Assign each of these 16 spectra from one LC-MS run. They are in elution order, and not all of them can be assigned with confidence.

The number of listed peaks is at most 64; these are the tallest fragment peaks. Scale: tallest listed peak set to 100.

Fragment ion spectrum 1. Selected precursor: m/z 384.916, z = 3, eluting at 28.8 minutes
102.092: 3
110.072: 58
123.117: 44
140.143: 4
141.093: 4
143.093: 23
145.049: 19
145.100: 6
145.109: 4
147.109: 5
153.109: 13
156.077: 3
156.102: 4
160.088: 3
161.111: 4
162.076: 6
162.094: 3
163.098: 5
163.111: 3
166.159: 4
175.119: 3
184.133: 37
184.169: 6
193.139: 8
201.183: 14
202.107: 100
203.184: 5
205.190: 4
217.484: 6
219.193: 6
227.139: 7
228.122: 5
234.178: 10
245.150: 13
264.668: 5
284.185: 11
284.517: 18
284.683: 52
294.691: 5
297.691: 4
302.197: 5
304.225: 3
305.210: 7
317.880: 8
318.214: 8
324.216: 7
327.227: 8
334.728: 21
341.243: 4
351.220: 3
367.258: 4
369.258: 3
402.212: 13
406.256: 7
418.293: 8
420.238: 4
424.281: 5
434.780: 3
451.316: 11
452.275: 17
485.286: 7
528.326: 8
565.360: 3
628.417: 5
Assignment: no confident match

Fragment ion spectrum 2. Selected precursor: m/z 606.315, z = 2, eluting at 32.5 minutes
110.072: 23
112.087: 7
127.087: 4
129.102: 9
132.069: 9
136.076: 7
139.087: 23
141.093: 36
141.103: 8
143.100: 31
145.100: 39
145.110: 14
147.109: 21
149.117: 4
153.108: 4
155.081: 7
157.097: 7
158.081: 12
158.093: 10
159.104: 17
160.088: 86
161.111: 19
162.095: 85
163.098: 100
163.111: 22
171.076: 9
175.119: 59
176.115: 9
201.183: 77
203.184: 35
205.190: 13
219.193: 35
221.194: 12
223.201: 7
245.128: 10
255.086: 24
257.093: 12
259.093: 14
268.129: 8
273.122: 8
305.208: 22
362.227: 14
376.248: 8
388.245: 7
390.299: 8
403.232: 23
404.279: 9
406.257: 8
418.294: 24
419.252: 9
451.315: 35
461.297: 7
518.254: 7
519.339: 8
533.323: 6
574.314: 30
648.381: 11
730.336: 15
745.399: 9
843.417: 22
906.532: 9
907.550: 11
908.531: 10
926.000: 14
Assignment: [+304.2054]-LM[+15.9949]EDLDR [0.90]
Theoretical neutral mass: 1210.6170 Da; Bond coverage: 4 of 6
Ion assignments: 175.119 y1 | 403.232 y3 | 518.254 y4 | 418.294 b1 | 158.093 y1-NH3 | 273.122 y2-NH3 | 730.336 y6-CH4SO | 745.399 b4-CH4SO | 390.299 a1 | 574.314 p-CH4SO^2 | 112.087 imm R-NH3

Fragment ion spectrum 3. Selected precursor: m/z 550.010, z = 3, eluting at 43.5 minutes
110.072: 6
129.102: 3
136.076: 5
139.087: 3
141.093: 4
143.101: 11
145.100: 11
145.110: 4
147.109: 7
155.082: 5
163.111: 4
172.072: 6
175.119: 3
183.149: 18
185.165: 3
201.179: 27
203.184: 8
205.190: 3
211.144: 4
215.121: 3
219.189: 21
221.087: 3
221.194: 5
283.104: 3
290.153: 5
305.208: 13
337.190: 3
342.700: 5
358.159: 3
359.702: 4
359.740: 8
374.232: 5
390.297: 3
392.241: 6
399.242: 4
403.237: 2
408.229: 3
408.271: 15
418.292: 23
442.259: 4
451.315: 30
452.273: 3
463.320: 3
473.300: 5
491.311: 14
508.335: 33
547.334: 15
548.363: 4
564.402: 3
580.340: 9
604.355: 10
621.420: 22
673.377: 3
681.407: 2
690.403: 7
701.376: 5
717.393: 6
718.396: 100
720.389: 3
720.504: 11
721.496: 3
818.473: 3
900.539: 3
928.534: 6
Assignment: [+304.2054]-LEGNPIVLGK[+304.2054] [0.99]
Theoretical neutral mass: 1647.0181 Da; Bond coverage: 8 of 9
Ion assignments: 451.315 y1 | 508.335 y2 | 621.420 y3 | 418.292 b1 | 547.334 b2 | 604.355 b3 | 718.396 b4 | 928.534 b6 | 491.311 y2-NH3 | 701.376 b4-NH3 | 390.297 a1 | 690.403 a4 | 900.539 a6 | 172.072 internal-GN | 183.149 internal-PI-CO | 211.144 internal-PI | 305.208 intact tag

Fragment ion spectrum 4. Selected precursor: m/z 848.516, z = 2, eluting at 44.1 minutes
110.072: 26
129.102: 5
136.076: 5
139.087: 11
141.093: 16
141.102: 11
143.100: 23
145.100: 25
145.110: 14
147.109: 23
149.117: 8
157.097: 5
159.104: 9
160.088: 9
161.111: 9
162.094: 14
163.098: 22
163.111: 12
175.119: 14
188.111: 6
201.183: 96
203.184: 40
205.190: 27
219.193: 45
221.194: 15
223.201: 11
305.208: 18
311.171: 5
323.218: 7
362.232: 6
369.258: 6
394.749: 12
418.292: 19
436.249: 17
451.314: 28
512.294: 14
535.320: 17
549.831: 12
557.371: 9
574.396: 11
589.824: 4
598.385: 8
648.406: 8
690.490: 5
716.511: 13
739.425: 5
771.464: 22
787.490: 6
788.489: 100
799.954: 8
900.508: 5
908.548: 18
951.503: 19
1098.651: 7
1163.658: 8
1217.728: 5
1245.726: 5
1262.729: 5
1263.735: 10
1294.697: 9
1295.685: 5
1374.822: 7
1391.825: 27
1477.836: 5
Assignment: [+304.2054]-LRVDPVNFK[+304.2054] [0.99]
Theoretical neutral mass: 1695.0293 Da; Bond coverage: 6 of 8
Ion assignments: 451.314 y1 | 598.385 y2 | 908.548 y5 | 512.294 y6^2 | 418.292 b1 | 574.396 b2 | 788.489 b4 | 394.749 b4^2 | 1098.651 b7 | 549.831 b7^2 | 1245.726 b8 | 557.371 b2-NH3 | 771.464 b4-NH3 | 1217.728 a8 | 311.171 internal-PVN

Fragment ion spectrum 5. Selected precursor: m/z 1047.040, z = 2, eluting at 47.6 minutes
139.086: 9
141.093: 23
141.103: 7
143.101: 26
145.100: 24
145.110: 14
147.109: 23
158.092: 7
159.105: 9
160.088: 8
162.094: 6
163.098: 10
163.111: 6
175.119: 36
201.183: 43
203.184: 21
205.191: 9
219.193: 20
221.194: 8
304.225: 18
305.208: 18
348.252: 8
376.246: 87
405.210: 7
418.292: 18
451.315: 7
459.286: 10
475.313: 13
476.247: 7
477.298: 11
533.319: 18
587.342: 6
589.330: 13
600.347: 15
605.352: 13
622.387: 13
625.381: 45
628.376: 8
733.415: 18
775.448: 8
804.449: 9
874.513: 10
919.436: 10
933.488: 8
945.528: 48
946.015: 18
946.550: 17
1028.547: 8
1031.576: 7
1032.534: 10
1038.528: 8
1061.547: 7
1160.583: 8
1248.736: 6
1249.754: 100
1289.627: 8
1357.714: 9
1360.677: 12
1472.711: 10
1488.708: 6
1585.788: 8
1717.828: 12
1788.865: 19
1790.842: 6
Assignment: [+304.2054]-ATQQAEQLSNELATER [0.99]
Theoretical neutral mass: 2092.0703 Da; Bond coverage: 12 of 15
Ion assignments: 175.119 y1 | 405.210 y3 | 476.247 y4 | 589.330 y5 | 919.436 y8 | 1032.534 y9 | 1160.583 y10 | 1289.627 y11 | 1360.677 y12 | 1488.708 y13 | 1717.828 y15 | 376.246 b1 | 477.298 b2 | 605.352 b3 | 733.415 b4 | 804.449 b5 | 933.488 b6 | 1061.547 b7 | 158.092 y1-NH3 | 459.286 b2-H2O | 587.342 b3-H2O | 1357.714 b10-H2O | 348.252 a1 | 1038.528 p-NH3^2

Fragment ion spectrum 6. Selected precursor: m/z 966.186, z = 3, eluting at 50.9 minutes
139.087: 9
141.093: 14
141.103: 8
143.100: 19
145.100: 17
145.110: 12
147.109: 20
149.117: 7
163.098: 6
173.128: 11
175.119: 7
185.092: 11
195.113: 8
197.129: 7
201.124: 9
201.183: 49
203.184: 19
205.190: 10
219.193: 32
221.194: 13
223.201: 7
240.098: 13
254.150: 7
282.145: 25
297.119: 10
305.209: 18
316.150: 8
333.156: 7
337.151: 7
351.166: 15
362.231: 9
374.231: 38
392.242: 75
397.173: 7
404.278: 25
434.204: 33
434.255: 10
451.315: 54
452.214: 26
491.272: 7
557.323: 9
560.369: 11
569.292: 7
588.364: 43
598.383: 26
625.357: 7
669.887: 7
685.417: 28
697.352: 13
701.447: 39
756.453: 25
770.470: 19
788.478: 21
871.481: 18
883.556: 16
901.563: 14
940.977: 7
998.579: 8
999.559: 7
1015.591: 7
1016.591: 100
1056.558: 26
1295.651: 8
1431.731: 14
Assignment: [+304.2054]-SPVISIDPPSSTVQQGQDASFK[+304.2054] [0.99]
Theoretical neutral mass: 2895.5439 Da; Bond coverage: 12 of 21
Ion assignments: 451.315 y1 | 598.383 y2 | 685.417 y3 | 756.453 y4 | 871.481 y5 | 1056.558 y7 | 940.977 y15^2 | 392.242 b1 | 588.364 b3 | 701.447 b4 | 788.478 b5 | 901.563 b6 | 1016.591 b7 | 491.272 y6-H2O^2 | 1295.651 y9-NH3 | 770.470 b5-H2O | 883.556 b6-H2O | 998.579 b7-H2O | 560.369 a3 | 173.128 internal-IS-CO | 185.092 internal-PS | 195.113 internal-PP | 197.129 internal-PV | 201.124 internal-IS | 282.145 internal-PPS | 316.150 internal-SID | 397.173 internal-DPPS | 569.292 internal-PPSSTV | 625.357 internal-PVISID | 305.209 intact tag

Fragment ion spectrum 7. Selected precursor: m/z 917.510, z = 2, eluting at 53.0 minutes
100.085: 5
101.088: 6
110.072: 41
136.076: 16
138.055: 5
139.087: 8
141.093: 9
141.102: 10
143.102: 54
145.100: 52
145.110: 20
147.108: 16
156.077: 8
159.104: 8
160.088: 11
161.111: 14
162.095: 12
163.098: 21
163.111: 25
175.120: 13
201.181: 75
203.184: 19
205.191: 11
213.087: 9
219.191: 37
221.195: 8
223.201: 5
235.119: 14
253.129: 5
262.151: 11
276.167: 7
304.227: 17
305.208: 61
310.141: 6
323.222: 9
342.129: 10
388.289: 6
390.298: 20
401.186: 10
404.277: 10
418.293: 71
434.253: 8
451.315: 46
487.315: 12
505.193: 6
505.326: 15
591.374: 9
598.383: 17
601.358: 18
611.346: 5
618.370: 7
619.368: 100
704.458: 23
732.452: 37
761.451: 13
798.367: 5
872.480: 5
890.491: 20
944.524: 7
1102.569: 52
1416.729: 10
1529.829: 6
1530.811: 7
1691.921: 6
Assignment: [+304.2054]-ISNIPDEYFK[+304.2054] [0.99]
Theoretical neutral mass: 1833.0134 Da; Bond coverage: 8 of 9
Ion assignments: 451.315 y1 | 598.383 y2 | 761.451 y3 | 890.491 y4 | 1102.569 y6 | 1416.729 y9 | 418.293 b1 | 505.326 b2 | 619.368 b3 | 732.452 b4 | 944.524 b6 | 872.480 y4-H2O | 487.315 b2-H2O | 601.358 b3-H2O | 390.298 a1 | 591.374 a3 | 704.458 a4 | 342.129 internal-PDE | 505.193 internal-PDEY | 136.076 imm Y

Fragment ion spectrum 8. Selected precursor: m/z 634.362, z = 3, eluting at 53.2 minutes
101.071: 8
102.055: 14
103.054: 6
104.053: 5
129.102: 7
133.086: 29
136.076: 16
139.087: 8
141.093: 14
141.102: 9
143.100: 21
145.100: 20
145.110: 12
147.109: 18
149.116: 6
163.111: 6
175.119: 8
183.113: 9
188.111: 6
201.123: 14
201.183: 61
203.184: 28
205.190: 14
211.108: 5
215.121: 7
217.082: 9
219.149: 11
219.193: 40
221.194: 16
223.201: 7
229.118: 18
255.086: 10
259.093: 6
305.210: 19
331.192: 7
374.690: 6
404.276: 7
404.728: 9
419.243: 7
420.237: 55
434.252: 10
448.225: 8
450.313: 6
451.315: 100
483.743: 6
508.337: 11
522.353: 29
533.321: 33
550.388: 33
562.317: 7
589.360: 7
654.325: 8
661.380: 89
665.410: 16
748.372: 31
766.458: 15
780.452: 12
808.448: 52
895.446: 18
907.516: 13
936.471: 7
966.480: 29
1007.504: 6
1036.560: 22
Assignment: [+304.2054]-DLQFVEVTDVK[+304.2054] [0.99]
Theoretical neutral mass: 1900.0767 Da; Bond coverage: 10 of 10
Ion assignments: 451.315 y1 | 550.388 y2 | 665.410 y3 | 766.458 y4 | 420.237 b1 | 533.321 b2 | 661.380 b3 | 808.448 b4 | 907.516 b5 | 1036.560 b6 | 780.452 a4 | 101.071 imm Q | 102.055 imm E | 305.210 intact tag

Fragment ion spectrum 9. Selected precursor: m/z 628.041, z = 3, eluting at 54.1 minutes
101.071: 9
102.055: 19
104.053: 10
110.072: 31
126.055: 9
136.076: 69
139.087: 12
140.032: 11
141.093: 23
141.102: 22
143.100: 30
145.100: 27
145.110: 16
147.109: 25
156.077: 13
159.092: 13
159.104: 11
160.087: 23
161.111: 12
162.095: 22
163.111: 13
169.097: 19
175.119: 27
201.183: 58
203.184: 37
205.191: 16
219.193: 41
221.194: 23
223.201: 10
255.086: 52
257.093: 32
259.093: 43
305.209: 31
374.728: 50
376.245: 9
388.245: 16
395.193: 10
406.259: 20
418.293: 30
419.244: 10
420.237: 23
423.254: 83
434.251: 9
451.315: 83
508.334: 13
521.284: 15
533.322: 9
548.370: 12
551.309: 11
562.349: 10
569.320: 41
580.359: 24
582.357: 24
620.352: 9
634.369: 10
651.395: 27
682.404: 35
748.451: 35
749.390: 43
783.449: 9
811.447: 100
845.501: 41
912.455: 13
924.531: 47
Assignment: [+304.2054]-TYIELLPPAEK[+304.2054] [0.99]
Theoretical neutral mass: 1881.1073 Da; Bond coverage: 10 of 10
Ion assignments: 451.315 y1 | 580.359 y2 | 651.395 y3 | 748.451 y4 | 374.728 y4^2 | 845.501 y5 | 423.254 y5^2 | 406.259 b1 | 569.320 b2 | 682.404 b3 | 811.447 b4 | 924.531 b5 | 562.349 y2-H2O | 634.369 y3-NH3 | 551.309 b2-H2O | 783.449 a4 | 141.102 internal-PA-CO | 169.097 internal-PA | 395.193 internal-PPAE | 102.055 imm E | 136.076 imm Y | 305.209 intact tag

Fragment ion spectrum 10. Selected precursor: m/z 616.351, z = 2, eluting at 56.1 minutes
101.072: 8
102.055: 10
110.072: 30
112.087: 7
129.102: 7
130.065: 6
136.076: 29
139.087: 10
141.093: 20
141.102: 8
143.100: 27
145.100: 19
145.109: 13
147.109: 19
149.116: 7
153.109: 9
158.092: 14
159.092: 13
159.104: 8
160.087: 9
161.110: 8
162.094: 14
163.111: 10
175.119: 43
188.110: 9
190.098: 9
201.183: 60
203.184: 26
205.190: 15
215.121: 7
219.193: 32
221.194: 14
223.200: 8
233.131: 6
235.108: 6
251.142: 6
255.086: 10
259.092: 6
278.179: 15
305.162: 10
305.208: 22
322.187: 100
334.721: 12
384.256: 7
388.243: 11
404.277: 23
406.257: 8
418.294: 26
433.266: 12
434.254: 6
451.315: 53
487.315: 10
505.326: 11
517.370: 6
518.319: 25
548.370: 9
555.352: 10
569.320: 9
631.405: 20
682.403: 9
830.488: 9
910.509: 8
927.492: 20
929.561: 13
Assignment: [+304.2054]-TYLLDFR [0.35]
Ion assignments: 175.119 y1 | 322.187 y2 | 406.257 b1 | 569.320 b2 | 682.403 b3 | 910.509 b5 | 158.092 y1-NH3 | 305.162 y2-NH3 | 112.087 imm R-NH3 | 136.076 imm Y

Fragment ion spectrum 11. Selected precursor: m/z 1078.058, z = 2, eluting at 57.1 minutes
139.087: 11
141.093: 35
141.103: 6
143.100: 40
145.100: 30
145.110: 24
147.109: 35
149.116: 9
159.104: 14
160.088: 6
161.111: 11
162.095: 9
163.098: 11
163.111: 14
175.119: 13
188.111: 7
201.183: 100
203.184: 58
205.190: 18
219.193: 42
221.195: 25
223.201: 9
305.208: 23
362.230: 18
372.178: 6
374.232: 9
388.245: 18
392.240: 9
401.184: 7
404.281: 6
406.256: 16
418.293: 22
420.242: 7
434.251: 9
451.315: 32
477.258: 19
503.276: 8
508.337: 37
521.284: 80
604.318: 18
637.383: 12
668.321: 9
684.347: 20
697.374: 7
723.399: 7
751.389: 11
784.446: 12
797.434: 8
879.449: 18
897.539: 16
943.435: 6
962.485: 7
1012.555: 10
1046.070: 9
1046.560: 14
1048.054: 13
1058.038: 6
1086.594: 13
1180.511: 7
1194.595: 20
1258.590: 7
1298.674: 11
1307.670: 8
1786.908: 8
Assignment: [+304.2054]-TDM[+15.9949]FQTVDLFEGK[+304.2054] [0.99]
Theoretical neutral mass: 2154.1128 Da; Bond coverage: 10 of 12
Ion assignments: 451.315 y1 | 508.337 y2 | 637.383 y3 | 784.446 y4 | 897.539 y5 | 1012.555 y6 | 406.256 b1 | 521.284 b2 | 668.321 b3 | 943.435 b5 | 1258.590 b8 | 503.276 b2-H2O | 604.318 b3-CH4SO | 751.389 b4-CH4SO | 879.449 b5-CH4SO | 1194.595 b8-CH4SO | 1307.670 b9-CH4SO | 305.208 intact tag

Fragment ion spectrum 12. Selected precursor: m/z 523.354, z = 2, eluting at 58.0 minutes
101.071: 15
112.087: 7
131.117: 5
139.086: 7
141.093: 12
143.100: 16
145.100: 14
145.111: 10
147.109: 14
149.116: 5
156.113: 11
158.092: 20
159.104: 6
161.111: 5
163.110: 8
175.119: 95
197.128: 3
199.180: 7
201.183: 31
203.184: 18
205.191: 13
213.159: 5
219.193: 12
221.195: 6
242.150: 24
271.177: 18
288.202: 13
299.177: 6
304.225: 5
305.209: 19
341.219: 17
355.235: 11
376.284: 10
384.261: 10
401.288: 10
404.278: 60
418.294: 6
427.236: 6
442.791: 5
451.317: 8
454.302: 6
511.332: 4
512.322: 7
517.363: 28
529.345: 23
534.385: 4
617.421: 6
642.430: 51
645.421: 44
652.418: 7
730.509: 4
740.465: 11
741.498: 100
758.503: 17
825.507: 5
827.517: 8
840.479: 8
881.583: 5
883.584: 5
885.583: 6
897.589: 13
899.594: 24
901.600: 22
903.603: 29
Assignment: [+304.2054]-VLAGLIR [0.20]; [+304.2054]-VLAGILR [0.20]
Ion assignments, assuming the first: 175.119 y1 | 288.202 y2 | 401.288 y3 | 529.345 y5 | 642.430 y6 | 404.278 b1 | 517.363 b2 | 645.421 b4 | 758.503 b5 | 158.092 y1-NH3 | 271.177 y2-NH3 | 384.261 y3-NH3 | 512.322 y5-NH3 | 376.284 a1 | 730.509 a5 | 242.150 internal-LAG | 355.235 internal-LAGL | 112.087 imm R-NH3 | 305.209 intact tag

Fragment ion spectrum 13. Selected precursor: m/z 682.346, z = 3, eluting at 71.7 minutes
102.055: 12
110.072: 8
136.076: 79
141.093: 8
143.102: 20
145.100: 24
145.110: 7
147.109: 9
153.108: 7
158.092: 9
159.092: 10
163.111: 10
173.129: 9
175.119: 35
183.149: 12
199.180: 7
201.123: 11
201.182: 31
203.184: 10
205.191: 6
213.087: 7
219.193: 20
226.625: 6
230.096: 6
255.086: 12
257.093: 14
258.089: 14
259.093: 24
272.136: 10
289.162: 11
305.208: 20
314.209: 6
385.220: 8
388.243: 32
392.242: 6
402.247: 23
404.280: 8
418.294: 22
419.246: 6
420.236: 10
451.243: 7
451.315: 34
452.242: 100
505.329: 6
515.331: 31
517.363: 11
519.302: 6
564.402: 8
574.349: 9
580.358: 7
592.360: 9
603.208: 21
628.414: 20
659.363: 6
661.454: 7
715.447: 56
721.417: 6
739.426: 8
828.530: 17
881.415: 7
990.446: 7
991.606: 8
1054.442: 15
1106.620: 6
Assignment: [+304.2054]-M[+15.9949]PC[+57.0215]TEDYLSLILNR [0.99]
Theoretical neutral mass: 2044.0276 Da; Bond coverage: 9 of 13
Ion assignments: 175.119 y1 | 289.162 y2 | 402.247 y3 | 515.331 y4 | 628.414 y5 | 715.447 y6 | 828.530 y7 | 1106.620 y9 | 1054.442 b6 | 158.092 y1-NH3 | 272.136 y2-NH3 | 385.220 y3-NH3 | 990.446 b6-CH4SO | 173.129 internal-LS-CO | 201.123 internal-LS | 230.096 internal-PC[+57.0215]-CO | 258.089 internal-PC[+57.0215] | 314.209 internal-LSL | 603.208 internal-PC[+57.0215]TED | 102.055 imm E | 136.076 imm Y

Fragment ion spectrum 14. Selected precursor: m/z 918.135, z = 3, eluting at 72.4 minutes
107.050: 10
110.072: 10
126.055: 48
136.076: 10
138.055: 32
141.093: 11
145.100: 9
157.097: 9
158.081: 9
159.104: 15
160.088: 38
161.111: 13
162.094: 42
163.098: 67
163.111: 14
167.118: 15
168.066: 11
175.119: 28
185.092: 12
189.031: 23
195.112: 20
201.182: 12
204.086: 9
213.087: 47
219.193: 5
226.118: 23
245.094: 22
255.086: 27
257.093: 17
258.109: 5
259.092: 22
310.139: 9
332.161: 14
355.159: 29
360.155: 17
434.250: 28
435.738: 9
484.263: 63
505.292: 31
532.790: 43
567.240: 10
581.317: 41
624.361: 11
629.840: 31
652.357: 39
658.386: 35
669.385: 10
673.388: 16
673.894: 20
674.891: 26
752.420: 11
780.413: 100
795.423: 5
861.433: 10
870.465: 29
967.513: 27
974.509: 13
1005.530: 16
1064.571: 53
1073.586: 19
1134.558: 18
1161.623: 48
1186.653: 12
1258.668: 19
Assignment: unidentified
A peptide near this m/z would explain some peaks: [+304.2054]-EAFQPQEPDFPPPPPDLEQLR, 3+, precursor 917.80. Ions: 175.119 y1 | 505.292 b2 | 652.357 b3 | 658.386 y5 | 870.465 y7 | 1005.530 b6 | 1064.571 y9 | 1161.623 y10

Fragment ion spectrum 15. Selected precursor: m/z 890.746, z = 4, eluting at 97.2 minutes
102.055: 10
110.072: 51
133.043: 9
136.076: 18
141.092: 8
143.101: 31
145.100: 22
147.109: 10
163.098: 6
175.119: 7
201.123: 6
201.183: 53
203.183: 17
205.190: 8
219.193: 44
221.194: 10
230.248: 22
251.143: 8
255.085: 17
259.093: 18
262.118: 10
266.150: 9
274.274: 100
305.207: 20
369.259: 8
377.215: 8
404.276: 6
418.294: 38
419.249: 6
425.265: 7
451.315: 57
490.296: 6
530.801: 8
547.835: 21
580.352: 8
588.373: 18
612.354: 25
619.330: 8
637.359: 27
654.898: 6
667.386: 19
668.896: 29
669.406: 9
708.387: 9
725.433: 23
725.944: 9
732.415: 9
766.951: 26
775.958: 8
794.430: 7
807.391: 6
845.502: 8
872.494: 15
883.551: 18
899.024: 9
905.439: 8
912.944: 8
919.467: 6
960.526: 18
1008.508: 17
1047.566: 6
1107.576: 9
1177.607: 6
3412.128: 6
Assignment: [+304.2054]-K[+304.2054]IEDELITFVC[+57.0215]ETASATC[+57.0215]PVVHK[+304.2054] [0.90]
Theoretical neutral mass: 3558.9194 Da; Bond coverage: 10 of 22
Ion assignments: 451.315 y1 | 588.373 y2 | 883.551 y5 | 369.259 b1^2 | 547.835 b4^2 | 612.354 b5^2 | 668.896 b6^2 | 725.433 b7^2 | 775.958 b8^2 | 899.024 b10^2 | 766.951 b8-H2O^2 | 102.055 imm E | 110.072 imm H | 133.043 imm C(cam)

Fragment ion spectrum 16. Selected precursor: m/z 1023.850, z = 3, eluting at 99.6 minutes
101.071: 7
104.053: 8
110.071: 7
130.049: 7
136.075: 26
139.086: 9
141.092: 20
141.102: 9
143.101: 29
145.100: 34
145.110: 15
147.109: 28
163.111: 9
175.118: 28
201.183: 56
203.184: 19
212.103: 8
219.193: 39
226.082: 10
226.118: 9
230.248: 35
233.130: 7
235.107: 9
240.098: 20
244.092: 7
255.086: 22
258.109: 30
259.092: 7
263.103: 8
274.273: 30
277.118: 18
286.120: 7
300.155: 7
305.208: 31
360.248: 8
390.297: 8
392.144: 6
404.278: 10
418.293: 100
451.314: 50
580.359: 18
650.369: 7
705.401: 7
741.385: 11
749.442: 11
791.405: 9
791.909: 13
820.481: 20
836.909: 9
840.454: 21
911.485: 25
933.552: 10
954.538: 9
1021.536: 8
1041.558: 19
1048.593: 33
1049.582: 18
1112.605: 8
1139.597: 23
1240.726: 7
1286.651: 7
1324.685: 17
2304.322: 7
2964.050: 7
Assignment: no peptide assigned

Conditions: This one is from Homo sapiens. The proteins underwent trypsin digestion. Measured on Q Exactive.